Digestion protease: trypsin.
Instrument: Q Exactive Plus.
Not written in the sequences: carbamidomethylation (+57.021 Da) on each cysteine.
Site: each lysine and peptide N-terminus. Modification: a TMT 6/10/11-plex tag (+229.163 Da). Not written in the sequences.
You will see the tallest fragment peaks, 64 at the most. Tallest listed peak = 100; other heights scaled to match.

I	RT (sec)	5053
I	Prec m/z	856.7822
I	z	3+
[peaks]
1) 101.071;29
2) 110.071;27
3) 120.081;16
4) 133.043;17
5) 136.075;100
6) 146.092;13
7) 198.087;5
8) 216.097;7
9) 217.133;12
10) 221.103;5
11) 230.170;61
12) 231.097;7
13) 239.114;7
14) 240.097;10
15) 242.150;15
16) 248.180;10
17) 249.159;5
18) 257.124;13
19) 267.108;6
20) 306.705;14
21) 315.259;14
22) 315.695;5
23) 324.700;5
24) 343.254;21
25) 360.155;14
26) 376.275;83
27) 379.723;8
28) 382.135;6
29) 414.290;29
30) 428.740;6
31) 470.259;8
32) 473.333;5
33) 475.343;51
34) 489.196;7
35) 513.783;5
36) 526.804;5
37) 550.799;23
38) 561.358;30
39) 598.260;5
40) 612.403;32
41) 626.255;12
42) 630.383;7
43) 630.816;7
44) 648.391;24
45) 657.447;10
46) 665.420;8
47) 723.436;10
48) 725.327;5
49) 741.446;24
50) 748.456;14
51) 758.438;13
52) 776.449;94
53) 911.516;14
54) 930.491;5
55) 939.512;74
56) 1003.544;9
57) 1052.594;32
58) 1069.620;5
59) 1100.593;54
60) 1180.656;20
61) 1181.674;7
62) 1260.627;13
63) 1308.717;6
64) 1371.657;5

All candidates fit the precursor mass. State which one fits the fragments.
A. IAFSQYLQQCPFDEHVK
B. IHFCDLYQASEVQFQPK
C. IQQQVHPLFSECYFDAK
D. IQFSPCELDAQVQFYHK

A - IAFSQYLQQCPFDEHVK. Matching the b and y ions to the spectrum gives 20 for A, 4 for B, 2 for C and 2 for D.

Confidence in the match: 99%
Fragment assignments: 101.071 -> imm(Q), 110.071 -> imm(H), 120.081 -> imm(F), 133.043 -> imm(C(cam)), 136.075 -> imm(Y), 198.087 -> int. SQ-H2O, 216.097 -> int. SQ, 230.170 -> whole tag, 239.114 -> int. EH-CO, 242.150 -> int. LQ, 257.124 -> int. QQ, 267.108 -> int. EH, 306.705 -> y3++, 315.259 -> a1, 343.254 -> b1, 360.155 -> int. PFD, 376.275 -> y1, 382.135 -> int. DEH, 414.290 -> b2, 428.740 -> y5++, 475.343 -> y2, 489.196 -> int. PFDE, 550.799 -> y7++, 561.358 -> b3, 612.403 -> y3, 626.255 -> int. PFDEH, 630.383 -> b4-H2O, 630.816 -> y8++, 648.391 -> b4, 723.436 -> y4-H2O, 725.327 -> int. PFDEHV, 741.446 -> y4, 748.456 -> a5, 758.438 -> b5-H2O, 776.449 -> b5, 911.516 -> a6, 939.512 -> b6, 1003.544 -> y6, 1052.594 -> b7, 1100.593 -> y7, 1180.656 -> b8, 1260.627 -> y8, 1308.717 -> b9, 1371.657 -> y9-NH3